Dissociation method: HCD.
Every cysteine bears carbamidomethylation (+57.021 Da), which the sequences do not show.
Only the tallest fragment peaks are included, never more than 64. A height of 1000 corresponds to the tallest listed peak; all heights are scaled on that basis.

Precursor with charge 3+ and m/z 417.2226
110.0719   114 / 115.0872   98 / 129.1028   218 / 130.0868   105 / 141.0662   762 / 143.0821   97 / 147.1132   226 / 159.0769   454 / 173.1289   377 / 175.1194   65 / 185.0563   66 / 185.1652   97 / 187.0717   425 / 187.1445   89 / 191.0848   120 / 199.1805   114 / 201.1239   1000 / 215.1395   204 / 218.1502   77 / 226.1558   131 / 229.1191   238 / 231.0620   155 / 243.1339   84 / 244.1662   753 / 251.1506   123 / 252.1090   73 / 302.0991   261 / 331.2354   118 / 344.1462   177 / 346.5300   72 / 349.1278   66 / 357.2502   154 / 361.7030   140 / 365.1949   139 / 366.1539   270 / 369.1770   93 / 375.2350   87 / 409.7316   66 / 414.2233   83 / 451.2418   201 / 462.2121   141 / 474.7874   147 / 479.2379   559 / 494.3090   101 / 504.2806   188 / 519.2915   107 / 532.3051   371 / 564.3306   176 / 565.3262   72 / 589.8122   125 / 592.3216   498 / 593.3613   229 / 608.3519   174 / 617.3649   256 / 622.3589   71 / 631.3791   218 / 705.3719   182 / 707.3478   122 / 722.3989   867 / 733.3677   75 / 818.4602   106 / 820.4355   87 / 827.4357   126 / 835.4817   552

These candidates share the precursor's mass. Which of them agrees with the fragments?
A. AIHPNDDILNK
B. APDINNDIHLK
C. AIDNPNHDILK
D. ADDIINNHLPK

Candidate D: ADDIINNHLPK. Counting the matched b and y ions gives 3 for A, 2 for B, 3 for C and 13 for D.

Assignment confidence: secure
Ion assignments:
m/z 147.1132: y1
m/z 244.1662: y2
m/z 357.2502: y3
m/z 494.3090: y4
m/z 608.3519: y5
m/z 722.3989: y6
m/z 361.7030: y6^2+
m/z 835.4817: y7
m/z 474.7874: y8^2+
m/z 532.3051: y9^2+
m/z 589.8122: y10^2+
m/z 187.0717: b2
m/z 302.0991: b3
m/z 129.1028: y1-18
m/z 130.0868: y1-17
m/z 226.1558: y2-18
m/z 705.3719: y6-17
m/z 818.4602: y7-17
m/z 409.7316: y7-17^2+
m/z 159.0769: a2
m/z 344.1462: internal DDI
m/z 365.1949: internal NHL
m/z 366.1539: internal NNH
m/z 479.2379: internal INNH
m/z 110.0719: imm. H